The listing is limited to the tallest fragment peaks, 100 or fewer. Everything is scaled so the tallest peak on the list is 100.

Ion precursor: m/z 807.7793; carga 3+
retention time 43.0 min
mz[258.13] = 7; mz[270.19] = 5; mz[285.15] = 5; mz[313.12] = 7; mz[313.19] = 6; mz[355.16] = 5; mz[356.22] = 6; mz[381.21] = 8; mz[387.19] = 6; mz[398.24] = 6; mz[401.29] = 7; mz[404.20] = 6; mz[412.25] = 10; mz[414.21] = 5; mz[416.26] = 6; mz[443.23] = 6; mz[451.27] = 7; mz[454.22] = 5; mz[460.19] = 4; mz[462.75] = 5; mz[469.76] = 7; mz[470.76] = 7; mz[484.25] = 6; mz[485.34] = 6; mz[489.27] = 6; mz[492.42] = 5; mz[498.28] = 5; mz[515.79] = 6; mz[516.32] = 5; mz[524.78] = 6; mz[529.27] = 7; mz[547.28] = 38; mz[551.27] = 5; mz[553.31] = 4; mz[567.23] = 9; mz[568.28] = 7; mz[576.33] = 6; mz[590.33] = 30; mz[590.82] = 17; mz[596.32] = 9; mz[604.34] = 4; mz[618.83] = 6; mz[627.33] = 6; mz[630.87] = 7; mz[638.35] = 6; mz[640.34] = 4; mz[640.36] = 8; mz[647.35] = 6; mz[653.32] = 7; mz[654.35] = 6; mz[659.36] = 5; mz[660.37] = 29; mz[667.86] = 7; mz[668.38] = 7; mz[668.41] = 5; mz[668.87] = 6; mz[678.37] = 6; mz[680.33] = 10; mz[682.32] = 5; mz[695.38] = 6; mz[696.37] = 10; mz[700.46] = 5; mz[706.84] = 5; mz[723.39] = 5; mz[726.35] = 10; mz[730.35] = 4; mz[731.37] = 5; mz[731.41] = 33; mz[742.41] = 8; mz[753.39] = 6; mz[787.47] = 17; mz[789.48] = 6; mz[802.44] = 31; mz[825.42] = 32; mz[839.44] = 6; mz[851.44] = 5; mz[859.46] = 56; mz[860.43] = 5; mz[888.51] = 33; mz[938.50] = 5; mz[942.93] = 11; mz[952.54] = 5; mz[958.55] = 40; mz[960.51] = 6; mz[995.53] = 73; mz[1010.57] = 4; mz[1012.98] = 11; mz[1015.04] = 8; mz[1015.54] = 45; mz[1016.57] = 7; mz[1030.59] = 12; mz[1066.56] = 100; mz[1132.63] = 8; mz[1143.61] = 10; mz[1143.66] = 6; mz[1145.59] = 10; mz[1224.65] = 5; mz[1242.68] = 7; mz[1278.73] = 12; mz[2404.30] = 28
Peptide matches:
  NARPEGTVLGALVGAGVGAAIGNASAK (very high, 99%)
PTMs: none | Elemental formula: C103H177N33O34 | Calculated monoisotopic mass: 2420.3136 Da | Explained intensity: 57% | Cleavages seen: 16 of 26 | Taxon: Caulobacter vibrioides | Order not shown by the fragments: N1-E5, G6-T7, G22-K27
What each peak is: [(547.28, "y6"), (660.37, "y7"), (731.41, "y8"), (802.44, "y9"), (859.46, "y10"), (958.55, "y11"), (1015.54, "y12"), (1143.61, "y14"), (1242.68, "y15"), (742.41, "y18 2+"), (568.28, "b5"), (726.35, "b7"), (825.42, "b8"), (938.50, "b9"), (469.76, "b9 2+"), (995.53, "b10"), (1066.56, "b11"), (590.33, "b12 2+"), (1278.73, "b13"), (668.38, "b14 2+"), (529.27, "y6-H2O"), (470.76, "y11-H2O 2+"), (355.16, "b7-NH3 2+"), (489.27, "b10-H2O 2+"), (524.78, "b11-H2O 2+"), (630.87, "b13-H2O 2+"), (659.36, "b14-H2O 2+"), (695.38, "b15-NH3 2+"), (723.39, "b16-H2O 2+"), (1015.04, "b23-NH3 2+"), (285.15, "internal IGN"), (313.19, "internal GAAI")]
Further peaks fit a co-eluting peptide: IIEQTAATSLADILR (2+, m/z 807.95): b3 356.22, y3 401.29, y7 787.47, y8 888.51, y10 1030.59

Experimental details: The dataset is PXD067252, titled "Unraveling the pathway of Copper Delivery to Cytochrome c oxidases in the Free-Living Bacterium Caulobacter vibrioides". The sample material stems from Caulobacter vibrioides NA1000. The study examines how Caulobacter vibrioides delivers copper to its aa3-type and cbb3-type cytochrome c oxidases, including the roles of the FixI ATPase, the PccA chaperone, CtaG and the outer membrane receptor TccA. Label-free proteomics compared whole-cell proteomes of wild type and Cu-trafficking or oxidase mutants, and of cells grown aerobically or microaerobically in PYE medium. Sample details: strain: NA1000; material: whole cells. Protease used: trypsin. The instrument in this experiment was timsTOF Pro.